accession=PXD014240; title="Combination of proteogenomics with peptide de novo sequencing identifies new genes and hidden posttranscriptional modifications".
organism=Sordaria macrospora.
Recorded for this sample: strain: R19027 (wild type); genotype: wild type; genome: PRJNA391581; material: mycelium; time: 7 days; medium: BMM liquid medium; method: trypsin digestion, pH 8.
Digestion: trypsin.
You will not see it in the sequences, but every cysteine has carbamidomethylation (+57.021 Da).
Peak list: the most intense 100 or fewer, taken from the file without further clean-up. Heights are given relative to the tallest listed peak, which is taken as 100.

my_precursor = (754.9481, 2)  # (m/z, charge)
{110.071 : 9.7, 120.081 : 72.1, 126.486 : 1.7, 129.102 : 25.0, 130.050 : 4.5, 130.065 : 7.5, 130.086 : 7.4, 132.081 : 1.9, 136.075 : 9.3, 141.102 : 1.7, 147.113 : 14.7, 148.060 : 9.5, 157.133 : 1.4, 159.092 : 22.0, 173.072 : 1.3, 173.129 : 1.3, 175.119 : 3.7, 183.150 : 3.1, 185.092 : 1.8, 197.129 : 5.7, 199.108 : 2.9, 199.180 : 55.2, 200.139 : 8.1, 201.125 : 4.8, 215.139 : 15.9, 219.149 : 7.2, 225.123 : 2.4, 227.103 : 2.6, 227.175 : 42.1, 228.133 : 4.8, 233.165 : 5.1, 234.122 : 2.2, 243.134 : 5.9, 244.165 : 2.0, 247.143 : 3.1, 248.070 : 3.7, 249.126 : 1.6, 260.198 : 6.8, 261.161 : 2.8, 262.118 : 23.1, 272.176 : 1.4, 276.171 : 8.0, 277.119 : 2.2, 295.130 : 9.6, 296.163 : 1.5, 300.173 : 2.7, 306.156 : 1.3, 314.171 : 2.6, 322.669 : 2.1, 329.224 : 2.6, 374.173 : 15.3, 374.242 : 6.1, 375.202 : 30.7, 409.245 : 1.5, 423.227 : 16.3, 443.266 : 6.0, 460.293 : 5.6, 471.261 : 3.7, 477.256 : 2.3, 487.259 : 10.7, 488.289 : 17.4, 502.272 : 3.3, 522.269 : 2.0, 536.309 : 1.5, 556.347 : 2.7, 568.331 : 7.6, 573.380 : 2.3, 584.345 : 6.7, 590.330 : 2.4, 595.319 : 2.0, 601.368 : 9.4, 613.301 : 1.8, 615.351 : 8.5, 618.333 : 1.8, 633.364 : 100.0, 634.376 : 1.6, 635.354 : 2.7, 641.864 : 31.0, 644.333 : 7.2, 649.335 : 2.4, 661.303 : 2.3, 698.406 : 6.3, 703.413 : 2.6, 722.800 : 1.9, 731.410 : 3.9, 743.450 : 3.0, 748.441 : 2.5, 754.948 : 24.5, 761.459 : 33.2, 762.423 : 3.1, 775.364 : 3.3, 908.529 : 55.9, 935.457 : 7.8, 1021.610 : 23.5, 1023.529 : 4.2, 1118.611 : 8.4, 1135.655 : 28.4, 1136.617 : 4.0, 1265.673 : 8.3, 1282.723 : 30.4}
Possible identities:
* LLFNLFKPIM[+31.9898]LK: 90%
PTMs: dioxidation on M10; Calculated mass: 1507.8836 Da; Precursor error: -1.3 ppm; Share of listed intensity explained: 75%; Bond coverage: 11 of 11; Stretches of unproven order: none
Peak annotations: 633.364: y5 | 120.081: Imm-F | 908.529: y7 | 199.180: a2 | 227.175: b2 | 761.459: y6 | 641.864: y10(2+) | 375.202: internal LFN | 1282.723: y10 | 1135.655: y9 | 129.102: y1-H2O | 754.948: parent(2+) | 1021.610: y8 | 262.118: internal FN | 488.289: b4 | 423.227: y3 | 374.173: internal PIM[+31.9898] | 147.113: y1 | 487.259: internal PIM[+31.9898]L | 601.368: b5 | 200.139: internal NL-CO | 276.171: internal FK | 568.331: y9(2+) | 130.086: y1-NH3 | 260.198: y2 | 584.345: b5-NH3 | 698.406: y11(2+) | 374.242: b3 | 460.293: a4 | 233.165: internal LF-CO | 228.133: internal NL | 731.410: b6-NH3 | 471.261: b4-NH3 | 502.272: internal KPIM[+31.9898] | 261.161: internal LF | 748.441: b6 | 277.119: internal IM[+31.9898] | 234.122: internal FN-CO | 522.269: internal FNLF | 249.126: internal IM[+31.9898]-CO | 536.309: y4